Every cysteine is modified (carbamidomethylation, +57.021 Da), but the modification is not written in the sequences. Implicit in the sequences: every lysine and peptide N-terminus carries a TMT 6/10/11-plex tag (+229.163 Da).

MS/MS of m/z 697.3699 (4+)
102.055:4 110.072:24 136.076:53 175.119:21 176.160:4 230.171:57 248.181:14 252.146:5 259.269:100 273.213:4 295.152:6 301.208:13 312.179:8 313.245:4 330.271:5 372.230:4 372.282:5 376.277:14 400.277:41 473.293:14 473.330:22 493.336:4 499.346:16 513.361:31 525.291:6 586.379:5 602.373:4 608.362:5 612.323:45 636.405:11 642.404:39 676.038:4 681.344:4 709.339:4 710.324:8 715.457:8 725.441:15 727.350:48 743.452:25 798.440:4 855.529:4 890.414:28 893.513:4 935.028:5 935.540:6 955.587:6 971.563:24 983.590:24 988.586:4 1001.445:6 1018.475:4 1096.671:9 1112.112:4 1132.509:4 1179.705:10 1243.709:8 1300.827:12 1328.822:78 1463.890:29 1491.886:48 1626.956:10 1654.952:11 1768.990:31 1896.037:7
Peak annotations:
1328.822 b8
230.171 whole tag
136.076 Y immonium
727.350 y6
1491.886 b9
612.323 y5
400.277 b2
642.404 b4
1768.990 b11
513.361 b3
1463.890 a9
890.414 y7
743.452 b5
971.563 b7
110.072 H immonium
175.119 y1
725.441 b5-H2O
473.293 internal-DK
301.208 b1
1300.827 a8
1654.952 b10
1626.956 a10
715.457 a5
710.324 y6-NH3
312.179 y2
1001.445 y8-NH3
295.152 y2-NH3
525.291 y4
372.282 a2
586.379 internal-LDK
709.339 y6-H2O
1132.509 y9
273.213 a1
102.055 E immonium
1018.475 y8
798.440 internal-KYYN
Possible peptides:
  AVIETLDKYYNQYN(deam)SNVHR - 0.99
Mods: deamidation on N14
Chemical formula: C119[13C]8H194N30[15N]2O38
Precursor error: +2.3 ppm
Bonds covered: 16 of 18
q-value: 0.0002
Organism: Bacillus subtilis
Measured neutral mass: 2785.450 Da
Stretches of unproven order: L6-D7, N16-V17

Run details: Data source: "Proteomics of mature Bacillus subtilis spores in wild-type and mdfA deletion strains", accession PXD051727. The sample is from Bacillus subtilis PY79. Sample details: strain: PY79; material: mature spores; extract: high pH reversed-phase peptide fraction; fraction: 5. The proteins were cleaved with trypsin. These spectra were measured on Orbitrap Fusion.